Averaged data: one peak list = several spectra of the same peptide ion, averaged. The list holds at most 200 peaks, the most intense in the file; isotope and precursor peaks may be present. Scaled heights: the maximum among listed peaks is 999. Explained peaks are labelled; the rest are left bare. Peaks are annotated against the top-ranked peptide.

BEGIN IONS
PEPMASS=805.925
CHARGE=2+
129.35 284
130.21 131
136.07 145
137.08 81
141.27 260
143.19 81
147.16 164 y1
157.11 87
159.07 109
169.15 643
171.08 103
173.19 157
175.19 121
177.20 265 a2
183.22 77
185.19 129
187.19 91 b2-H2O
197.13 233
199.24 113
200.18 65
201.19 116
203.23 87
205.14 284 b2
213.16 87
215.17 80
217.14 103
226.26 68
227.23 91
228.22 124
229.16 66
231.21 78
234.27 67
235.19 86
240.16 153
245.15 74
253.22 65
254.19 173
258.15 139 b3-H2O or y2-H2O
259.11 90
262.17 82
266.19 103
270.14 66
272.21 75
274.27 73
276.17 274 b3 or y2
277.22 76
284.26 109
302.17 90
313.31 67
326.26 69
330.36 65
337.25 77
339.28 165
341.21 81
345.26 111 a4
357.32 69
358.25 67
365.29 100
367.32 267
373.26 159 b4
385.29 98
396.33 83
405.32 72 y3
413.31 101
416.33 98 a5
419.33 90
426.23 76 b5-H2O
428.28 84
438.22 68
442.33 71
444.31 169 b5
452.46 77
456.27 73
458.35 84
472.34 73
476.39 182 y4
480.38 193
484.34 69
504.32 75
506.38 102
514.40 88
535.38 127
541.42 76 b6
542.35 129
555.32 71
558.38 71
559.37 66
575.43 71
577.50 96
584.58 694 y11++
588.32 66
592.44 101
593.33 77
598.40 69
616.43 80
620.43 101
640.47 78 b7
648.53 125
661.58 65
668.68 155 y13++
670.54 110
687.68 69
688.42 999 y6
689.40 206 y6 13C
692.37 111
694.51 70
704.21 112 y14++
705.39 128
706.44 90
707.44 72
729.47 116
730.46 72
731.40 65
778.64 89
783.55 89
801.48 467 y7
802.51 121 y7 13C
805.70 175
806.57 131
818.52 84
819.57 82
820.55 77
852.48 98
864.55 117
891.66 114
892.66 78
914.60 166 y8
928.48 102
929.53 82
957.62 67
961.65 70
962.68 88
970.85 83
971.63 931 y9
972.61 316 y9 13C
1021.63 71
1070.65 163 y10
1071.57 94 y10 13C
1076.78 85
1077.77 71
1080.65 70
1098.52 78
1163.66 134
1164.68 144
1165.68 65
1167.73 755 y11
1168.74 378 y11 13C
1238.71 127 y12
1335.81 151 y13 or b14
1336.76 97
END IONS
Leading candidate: GFAPAPVGLLPDAEEK 0.99
Explained intensity: 40%; Bonds covered: 12 of 15

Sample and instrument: The sample was sourced from Zea mays. The method of fragmentation was HCD. MS2 resolution: low (0.5 m/z tolerance).